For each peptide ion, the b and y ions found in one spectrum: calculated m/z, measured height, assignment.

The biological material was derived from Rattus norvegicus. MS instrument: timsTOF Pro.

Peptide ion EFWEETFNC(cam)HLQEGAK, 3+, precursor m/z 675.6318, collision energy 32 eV
```
#1 404.214/67 "y4"
#2 532.273/66 "y5"
#3 652.806/54 "y11^2"
#4 717.328/64 "y12^2"
#5 781.849/100 "y13^2"
#6 782.416/61 "y7"
#7 811.341/36 "b12^2"
#8 874.888/46 "y14^2"
#9 948.423/38 "y15^2"
#10 1203.557/34 "y10"
```

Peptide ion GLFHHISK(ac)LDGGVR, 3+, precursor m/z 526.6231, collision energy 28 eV
```
#1 308.674/17 "y6^2"
#2 353.195/25 "b6^2"
#3 388.230/81 "y4"
#4 393.727/48 "y7^2"
#5 396.711/26 "b7^2"
#6 437.243/66 "y8^2"
#7 455.240/28 "b4"
#8 481.764/51 "b8^2"
#9 493.785/57 "y9^2"
#10 503.257/80 "y5"
#11 538.306/54 "b9^2"
#12 562.315/56 "y10^2"
#13 592.299/51 "b5"
#14 595.819/35 "b10^2"
#15 616.341/69 "y6"
#16 630.844/100 "y11^2"
#17 652.841/64 "b12^2"
#18 702.375/32 "b13^2"
#19 704.378/75 "y12^2"
#20 705.383/40 "b6"
#21 786.447/14 "y7"
#22 792.415/35 "b7"
#23 873.479/52 "y8"
#24 962.521/29 "b8"
#25 986.563/32 "y9"
#26 1123.622/20 "y10"
```

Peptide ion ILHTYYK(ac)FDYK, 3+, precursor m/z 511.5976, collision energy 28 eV
```
#1 310.176/90 "y2"
#2 364.234/31 "b3"
#3 425.203/100 "y3"
#4 465.282/66 "b4"
#5 572.271/68 "y4"
#6 628.345/62 "b5"
#7 653.809/34 "y9^2"
#8 710.351/19 "y10^2"
#9 742.377/36 "y5"
#10 791.409/46 "b6"
#11 905.440/40 "y6"
#12 961.514/29 "b7"
#13 1068.504/40 "y7"
#14 1169.551/29 "y8"
#15 1223.609/38 "b9"
```

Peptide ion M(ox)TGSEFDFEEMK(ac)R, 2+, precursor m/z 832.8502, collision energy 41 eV
```
#1 249.090/69 "b2"
#2 306.112/44 "b3"
#3 345.224/73 "y2"
#4 393.144/20 "b4"
#5 476.265/41 "y3"
#6 522.186/52 "b5"
#7 605.308/98 "y4"
#8 669.255/34 "b6"
#9 734.350/100 "y5"
#10 784.282/62 "b7"
#11 881.419/43 "y6"
#12 931.350/46 "b8"
#13 996.445/89 "y7"
#14 1060.393/35 "b9"
#15 1143.514/92 "y8"
#16 1189.435/30 "b10"
#17 1272.557/51 "y9"
#18 1320.476/54 "b11"
#19 1359.589/51 "y10"
#20 1416.610/58 "y11"
#21 1517.658/25 "y12"
```

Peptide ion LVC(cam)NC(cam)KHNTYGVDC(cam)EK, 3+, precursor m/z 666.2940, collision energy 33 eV
```
#1 373.190/99 "b3"
#2 551.213/59 "y4"
#3 564.258/82 "b9^2"
#4 611.761/71 "y10^2"
#5 645.790/58 "b10^2"
#6 647.264/65 "b5"
#7 675.809/77 "y11^2"
#8 707.303/46 "y6"
#9 755.824/43 "y12^2"
#10 781.348/100 "b13^2"
#11 812.846/79 "y13^2"
#12 870.366/70 "y7"
#13 892.861/52 "y14^2"
#14 1624.684/22 "y13"
```

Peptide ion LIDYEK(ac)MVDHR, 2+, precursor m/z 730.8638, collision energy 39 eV
```
#1 312.178/95 "y2"
#2 342.202/91 "b3"
#3 427.205/100 "y3"
#4 505.266/52 "b4"
#5 526.273/63 "y4"
#6 634.308/68 "b5"
#7 657.314/93 "y5"
#8 804.414/88 "b6"
#9 827.419/95 "y6"
#10 956.462/93 "y7"
#11 1119.525/52 "y8"
#12 1234.552/71 "y9"
#13 1347.636/70 "y10"
```

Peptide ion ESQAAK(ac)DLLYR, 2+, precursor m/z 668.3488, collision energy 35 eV
```
#1 338.182/59 "y2"
#2 345.140/45 "b3"
#3 416.178/52 "b4"
#4 451.266/47 "y3"
#5 487.215/38 "b5"
#6 564.350/100 "y4"
#7 657.320/36 "b6"
#8 679.377/66 "y5"
#9 772.347/34 "b7"
#10 849.483/35 "y6"
#11 885.431/7 "b8"
#12 920.520/64 "y7"
#13 991.557/61 "y8"
#14 1119.616/21 "y9"
#15 1161.579/13 "b10"
```

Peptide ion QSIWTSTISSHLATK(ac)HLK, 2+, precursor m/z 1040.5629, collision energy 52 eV
```
#1 260.197/100 "y2"
#2 329.182/96 "b3"
#3 397.256/28 "y3"
#4 515.261/66 "b4"
#5 567.361/62 "y4"
#6 616.309/68 "b5"
#7 668.409/75 "y5"
#8 739.446/81 "y6"
#9 804.389/73 "b7"
#10 852.530/44 "y7"
#11 917.473/24 "b8"
#12 989.589/46 "y8"
#13 1004.505/43 "b9"
#14 1076.621/42 "y9"
#15 1163.653/70 "y10"
#16 1228.596/11 "b11"
#17 1276.737/28 "y11"
#18 1341.680/34 "b12"
#19 1412.717/45 "b13"
#20 1464.817/11 "y13"
#21 1565.865/10 "y14"
#22 1683.870/20 "b15"
```

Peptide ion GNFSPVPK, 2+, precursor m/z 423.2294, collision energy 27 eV
```
#1 244.166/91 "y2"
#2 343.234/93 "y3"
#3 440.287/42 "y4"
#4 527.319/93 "y5"
#5 602.293/78 "b6"
#6 674.387/100 "y6"
#7 788.430/57 "y7"
```